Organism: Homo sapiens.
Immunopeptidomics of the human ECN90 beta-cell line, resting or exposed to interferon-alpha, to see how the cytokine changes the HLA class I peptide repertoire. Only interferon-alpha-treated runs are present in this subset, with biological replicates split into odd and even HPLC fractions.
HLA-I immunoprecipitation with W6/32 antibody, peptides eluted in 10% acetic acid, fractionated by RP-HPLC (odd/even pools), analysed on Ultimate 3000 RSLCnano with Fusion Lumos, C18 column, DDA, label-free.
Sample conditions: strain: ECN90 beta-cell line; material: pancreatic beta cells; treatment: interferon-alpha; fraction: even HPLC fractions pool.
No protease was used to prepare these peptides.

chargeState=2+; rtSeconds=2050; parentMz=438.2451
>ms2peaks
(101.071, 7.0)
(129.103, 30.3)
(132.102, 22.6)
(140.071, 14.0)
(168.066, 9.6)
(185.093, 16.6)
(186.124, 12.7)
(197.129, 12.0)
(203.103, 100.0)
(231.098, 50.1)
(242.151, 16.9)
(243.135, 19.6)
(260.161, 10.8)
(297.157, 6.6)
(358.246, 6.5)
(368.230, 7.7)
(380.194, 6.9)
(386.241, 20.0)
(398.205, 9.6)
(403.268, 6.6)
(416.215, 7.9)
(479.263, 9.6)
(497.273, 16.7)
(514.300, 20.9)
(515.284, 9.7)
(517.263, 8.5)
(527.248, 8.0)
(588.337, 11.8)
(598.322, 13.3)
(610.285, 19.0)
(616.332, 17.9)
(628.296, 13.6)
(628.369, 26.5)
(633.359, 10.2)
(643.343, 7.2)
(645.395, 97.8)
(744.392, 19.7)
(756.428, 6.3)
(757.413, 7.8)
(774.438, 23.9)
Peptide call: TEGKTVQI
Confidence in the match: firm, 99%
Theoretical neutral mass: 874.4760 Da
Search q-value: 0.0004
From protein: Uridine-cytidine kinase 2 (UCK2, Q9BZX2)
Residues: 102-109
Taxon: Homo sapiens
Observed mass: 874.476 Da
Order not shown by the fragments: G3-K4
Peak identities: 203.10 a2, 645.40 y6, 231.10 b2, 628.37 y6-NH3, 774.44 y7, 132.10 y1, 386.24 int GKTV, 744.39 b7, 243.14 y2-NH3, 616.33 b6, 242.15 y2-H2O, 598.32 b6-H2O, 186.12 int GK, 588.34 a6, 260.16 y2, 398.21 b4-H2O, 517.26 b5, 416.22 b4, 757.41 y7-NH3, 101.07 imm Q, 756.43 y7-H2O